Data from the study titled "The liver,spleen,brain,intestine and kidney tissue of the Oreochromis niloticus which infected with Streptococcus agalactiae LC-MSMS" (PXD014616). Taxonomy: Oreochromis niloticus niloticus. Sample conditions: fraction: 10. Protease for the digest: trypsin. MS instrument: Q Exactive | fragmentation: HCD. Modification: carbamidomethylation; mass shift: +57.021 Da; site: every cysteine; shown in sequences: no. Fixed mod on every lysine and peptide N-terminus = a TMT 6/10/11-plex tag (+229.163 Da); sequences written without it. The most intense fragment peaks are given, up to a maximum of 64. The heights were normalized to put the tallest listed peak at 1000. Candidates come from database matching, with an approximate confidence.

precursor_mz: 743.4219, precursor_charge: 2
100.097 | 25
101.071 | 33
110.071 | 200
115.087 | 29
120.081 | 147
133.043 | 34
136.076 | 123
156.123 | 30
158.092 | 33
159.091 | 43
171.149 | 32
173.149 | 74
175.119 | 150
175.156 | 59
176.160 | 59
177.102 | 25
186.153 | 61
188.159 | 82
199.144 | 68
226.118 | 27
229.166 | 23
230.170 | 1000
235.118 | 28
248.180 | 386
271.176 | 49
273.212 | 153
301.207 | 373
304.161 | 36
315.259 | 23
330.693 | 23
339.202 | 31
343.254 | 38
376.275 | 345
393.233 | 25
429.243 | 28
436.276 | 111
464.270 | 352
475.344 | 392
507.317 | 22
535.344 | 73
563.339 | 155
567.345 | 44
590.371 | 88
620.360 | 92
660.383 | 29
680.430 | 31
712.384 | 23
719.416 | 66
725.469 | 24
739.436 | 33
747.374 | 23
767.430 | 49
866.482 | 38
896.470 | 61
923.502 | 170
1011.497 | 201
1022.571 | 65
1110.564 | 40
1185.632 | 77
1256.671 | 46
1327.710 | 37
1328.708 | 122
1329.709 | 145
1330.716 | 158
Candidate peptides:
  AYVGFEDVK: 99%
Modified residues: only the fixed ones; Molecular formula: C64[13C]8H110N12[15N]2O19; Error: +0.8 ppm; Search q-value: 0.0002; Organism: Oreochromis niloticus; Order not fixed by the main ion series: none
Fragment matches:
| m/z | ion |
|---|---|
| 120.08 | F immonium |
| 136.08 | Y immonium |
| 230.17 | intact tag |
| 273.21 | a1 |
| 301.21 | b1 |
| 376.28 | y1 |
| 436.28 | a2 |
| 464.27 | b2 |
| 475.34 | y2 |
| 535.34 | a3 |
| 563.34 | b3 |
| 590.37 | y3 |
| 620.36 | b4 |
| 719.42 | y4 |
| 739.44 | a5 |
| 767.43 | b5 |
| 866.48 | y5 |
| 896.47 | b6 |
| 923.50 | y6 |
| 1011.50 | b7 |
| 1022.57 | y7 |
| 1110.56 | b8 |
| 1185.63 | y8 |